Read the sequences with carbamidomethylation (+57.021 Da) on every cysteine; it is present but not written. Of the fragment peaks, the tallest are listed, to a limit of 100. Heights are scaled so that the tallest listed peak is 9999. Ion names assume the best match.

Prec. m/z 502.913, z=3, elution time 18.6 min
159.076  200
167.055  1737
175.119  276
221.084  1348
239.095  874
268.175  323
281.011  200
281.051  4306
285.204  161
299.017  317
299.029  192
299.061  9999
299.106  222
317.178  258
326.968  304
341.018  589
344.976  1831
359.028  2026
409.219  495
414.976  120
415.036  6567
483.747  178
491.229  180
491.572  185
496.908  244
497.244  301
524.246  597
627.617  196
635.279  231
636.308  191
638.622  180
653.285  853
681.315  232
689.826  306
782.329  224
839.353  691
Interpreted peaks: 175.119 y1; 409.219 y3; 524.246 y4; 653.285 y5; 782.329 y6; 839.353 y7; 689.826 y12(2+); 285.204 b2; 635.279 y5-H2O; 268.175 b2-NH3; 496.908 precursor-H2O(3+); 497.244 precursor-NH3(3+)
ID: KRPQGTGEEDSFR
Confidence: good
Could also be: none
Molecular formula: C62H99N21O23
Calculated monoisotopic mass: 1505.7223 Da
Share of listed intensity explained: 13%
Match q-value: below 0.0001
Protein: Poly [ADP-ribose] polymerase (Parp3, G3H896)
Taxon: Cricetulus griseus

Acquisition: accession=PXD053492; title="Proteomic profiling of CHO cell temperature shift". Sample source (organism): Cricetulus griseus. The sample: strain: CHO-K1 (monoclonal antibody producing); material: cells; medium: SFM-II; treatment: 37 °C (no shift). enzyme=trypsin. Instrument: Orbitrap Eclipse, HCD.